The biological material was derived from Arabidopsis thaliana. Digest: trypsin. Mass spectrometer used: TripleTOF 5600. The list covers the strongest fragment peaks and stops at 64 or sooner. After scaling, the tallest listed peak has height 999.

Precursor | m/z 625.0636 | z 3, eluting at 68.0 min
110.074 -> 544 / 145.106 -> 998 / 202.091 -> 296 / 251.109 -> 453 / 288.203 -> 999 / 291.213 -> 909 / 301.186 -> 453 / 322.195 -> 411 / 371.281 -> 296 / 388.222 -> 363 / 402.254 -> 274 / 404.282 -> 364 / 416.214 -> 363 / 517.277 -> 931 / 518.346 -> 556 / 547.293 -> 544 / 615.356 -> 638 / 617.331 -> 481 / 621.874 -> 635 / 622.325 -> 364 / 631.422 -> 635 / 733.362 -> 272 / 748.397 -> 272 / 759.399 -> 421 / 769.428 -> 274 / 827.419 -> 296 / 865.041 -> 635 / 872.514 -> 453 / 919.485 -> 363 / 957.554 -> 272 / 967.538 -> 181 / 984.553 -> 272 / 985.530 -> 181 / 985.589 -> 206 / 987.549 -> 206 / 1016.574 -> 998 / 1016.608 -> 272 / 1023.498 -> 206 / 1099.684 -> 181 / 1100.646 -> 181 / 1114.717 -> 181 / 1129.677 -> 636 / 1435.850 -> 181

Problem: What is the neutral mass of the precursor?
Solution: That works out to 1872.169 Da: (m/z − 1.00728) × 3.

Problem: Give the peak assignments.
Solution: [(291.213, "y1"), (371.281, "b2"), (517.277, "int. EDK[iTRAQ4plex]"), (518.346, "y3"), (615.356, "b4"), (621.874, "b8 2+"), (631.422, "y4"), (1016.574, "b6"), (1129.677, "b7")]

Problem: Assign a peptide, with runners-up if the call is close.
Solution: [iTRAQ4plex]-LLEDK[iTRAQ4plex]EIILNLK[iTRAQ4plex], high

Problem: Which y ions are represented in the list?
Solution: y1, y3 and y4.

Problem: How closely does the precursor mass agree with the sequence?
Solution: The calculated m/z equals 625.0626; accordingly, the error equals +1.5 ppm.

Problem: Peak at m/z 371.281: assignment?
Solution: m/z 371.281 represents b2, namely the first 2 residues (LL), charge 1+.